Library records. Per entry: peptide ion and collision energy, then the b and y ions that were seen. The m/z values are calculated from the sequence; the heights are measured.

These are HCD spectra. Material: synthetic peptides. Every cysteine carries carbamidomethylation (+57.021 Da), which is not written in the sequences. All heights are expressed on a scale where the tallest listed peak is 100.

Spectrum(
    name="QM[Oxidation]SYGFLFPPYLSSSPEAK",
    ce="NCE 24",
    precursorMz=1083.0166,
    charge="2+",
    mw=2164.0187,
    x=[1175.59,1322.66,990.44,1435.75,705.34,276.10,843.37,444.25,1078.54,1639.84,730.29,818.43,1889.93,363.13,526.20,618.31,1582.82,531.28,218.15,588.30,583.22,1802.90,1087.49,1347.61,147.11,1460.69,981.49,820.42],
    h=[100,23,14,8,7,7,6,6,5,5,4,4,3,3,3,3,2,2,2,2,2,2,1,1,1,1,1,1],
    annotation=["y11","y12","b8","y13","y7","b2","b7","y4","y10","y15","b6","y8","y17","b3","b4","y6","y14","y5","y2","y11++","b5","y16","b9","b11","y1","b12","y9","y15++"]
)

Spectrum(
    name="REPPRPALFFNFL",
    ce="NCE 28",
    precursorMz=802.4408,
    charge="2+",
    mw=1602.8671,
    x=[286.15,1318.73,736.89,663.36,636.36,1447.77,532.80,279.17,968.52,606.34,659.87,459.27,540.28,132.10,402.73,1211.67],
    h=[100,71,19,18,15,12,10,10,8,7,6,5,4,4,3,3],
    annotation=["b2","y11","b12++","b11++","b5","y12","b9++","y2","y8","b10++","y11++","b8++","y4","y1","b7++","b10"]
)

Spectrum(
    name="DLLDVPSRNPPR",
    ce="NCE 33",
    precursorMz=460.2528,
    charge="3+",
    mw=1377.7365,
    x=[461.76,575.82,519.28,412.23,229.12,369.22,175.12,483.27,342.20,272.17,363.70,823.45,457.23],
    h=[100,77,54,25,20,5,5,2,1,1,1,1,1],
    annotation=["y8++","y10++","y9++","y7++","b2","y3","y1","y4","b3","y2","y6++","y7","b4"]
)

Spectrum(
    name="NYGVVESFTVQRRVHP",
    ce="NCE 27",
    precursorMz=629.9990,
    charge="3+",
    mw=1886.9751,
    x=[805.94,727.90,278.11,678.36,777.43,335.14,613.84,887.47,434.20,116.07,886.96],
    h=[100,42,16,15,13,9,5,4,4,3,2],
    annotation=["y14++","y12++","b2","y11++","y13++","b3","y10++","y15++","b4","y1","b15++"]
)

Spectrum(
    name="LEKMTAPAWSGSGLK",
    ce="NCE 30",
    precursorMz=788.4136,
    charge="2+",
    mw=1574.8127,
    x=[902.47,1074.56,667.35,1205.60,973.51,502.27,674.35,548.30,147.11,371.23,243.13,734.38,1333.69,603.32,731.87,461.27,805.42,404.25,1115.56,317.22,260.20,558.28],
    h=[100,62,44,39,34,24,20,11,11,10,10,9,7,7,5,4,4,3,3,1,1,1],
    annotation=["y9","y11","y13++","y12","y10","b4","b6","y6","y1","b3","b2","y7","y13","b5","y14++","y5","y8","y4","b10","y3","y2","b10++"]
)

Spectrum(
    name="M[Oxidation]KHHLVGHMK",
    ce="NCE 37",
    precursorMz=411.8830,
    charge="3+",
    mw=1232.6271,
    x=[147.11,571.30,278.15,472.23,684.39,415.21,413.20,821.45,411.23,479.76,550.26,478.75,819.43],
    h=[100,100,96,91,48,46,43,29,29,12,11,10,9],
    annotation=["y1","y5","y2","y4","y6","y3","b3","y7","y7++","y8++","b4","b8++","b7"]
)

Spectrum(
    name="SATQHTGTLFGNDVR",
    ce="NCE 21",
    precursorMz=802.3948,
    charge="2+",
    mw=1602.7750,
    x=[274.19,1330.60,1079.55,608.81,978.50,723.36,525.24,1216.61,626.29,672.84,784.36,560.28,1429.67,820.43],
    h=[100,93,57,54,44,40,35,33,27,25,21,21,15,15],
    annotation=["y2","b13","y10","y11++","y9","y13++","b5","y11","b6","y12++","b8","y5","b14","y7"]
)

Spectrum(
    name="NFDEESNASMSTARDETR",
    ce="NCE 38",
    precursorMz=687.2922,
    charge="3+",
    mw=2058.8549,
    x=[276.17,899.88,713.32,842.37,777.84,405.21,175.12,262.12,669.81,577.27,612.79,377.15,533.75,520.24,468.23,935.45,973.41,424.71,506.19],
    h=[100,79,77,70,58,43,34,30,26,23,23,12,11,11,7,4,4,2,2],
    annotation=["y2","y16++","y13++","y15++","y14++","y3","y1","b2","y12++","y10++","y11++","b3","y9++","y4","y8++","y8","y17++","y7++","b4"]
)

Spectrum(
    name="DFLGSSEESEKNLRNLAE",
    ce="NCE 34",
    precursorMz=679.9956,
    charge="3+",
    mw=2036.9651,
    x=[263.10,831.90,888.44,829.45,148.06,803.39,759.87,602.33,957.55,1173.62,715.41,651.84,376.19,219.10,1086.59,587.31,716.36,1302.66,446.22,433.21,479.28,332.18],
    h=[100,81,38,17,16,15,14,11,11,10,8,8,7,6,6,5,5,3,2,2,2,1],
    annotation=["b2","y15++","y16++","y7","y1","y14++","y13++","y5","y8","y10","y6","y11++","b3","y2","y9","y10++","y12++","y11","y4","b4","y8++","y3"]
)

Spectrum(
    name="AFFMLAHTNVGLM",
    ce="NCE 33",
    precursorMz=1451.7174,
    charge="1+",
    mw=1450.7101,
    x=[366.18,610.31,771.38,818.40,681.34,497.22,919.45,1033.49,1189.58,219.11,1302.67],
    h=[100,58,49,45,44,44,43,27,26,17,16],
    annotation=["b3","b5","y7","b7","b6","b4","b8","b9","b11","b2","b12"]
)

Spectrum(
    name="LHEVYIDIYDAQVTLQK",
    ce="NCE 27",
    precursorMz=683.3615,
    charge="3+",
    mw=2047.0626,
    x=[870.44,902.49,983.52,1065.56,787.47,489.30,588.37,642.32,755.41,716.43,147.11,435.72,479.26,388.26,275.17,631.31,533.28,1146.58,380.19,1261.61,492.26,251.15],
    h=[100,62,60,41,35,34,29,27,22,21,21,15,14,11,11,10,8,8,5,5,4,4],
    annotation=["b7","y8","b8","y9","y7","y4","y5","b5","b6","y6","y1","b7++","b4","y3","y2","b10++","y9++","b9","b3","b10","b8++","b2"]
)